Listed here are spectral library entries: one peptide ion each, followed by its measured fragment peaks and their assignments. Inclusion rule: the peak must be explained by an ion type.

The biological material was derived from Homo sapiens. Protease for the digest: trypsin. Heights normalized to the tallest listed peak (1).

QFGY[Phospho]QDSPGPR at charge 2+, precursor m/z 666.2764
-----
276.135,0.198 b2
329.192,0.183 y3
372.094,0.181 int. Y[Phospho]Q
426.250,0.440 y4
513.273,0.332 y5
519.709,0.227 y9-H2O 2+
520.197,0.343 y9-NH3 2+
528.709,0.227 y9 2+
602.244,0.208 y10 2+
628.306,0.966 y6
657.268,1.000 precursor-H2O 2+
687.217,0.161 b5-NH3
756.367,0.430 y7
889.283,0.283 b7-NH3
1056.416,0.337 y9
-----
ID confidence: confident, 99%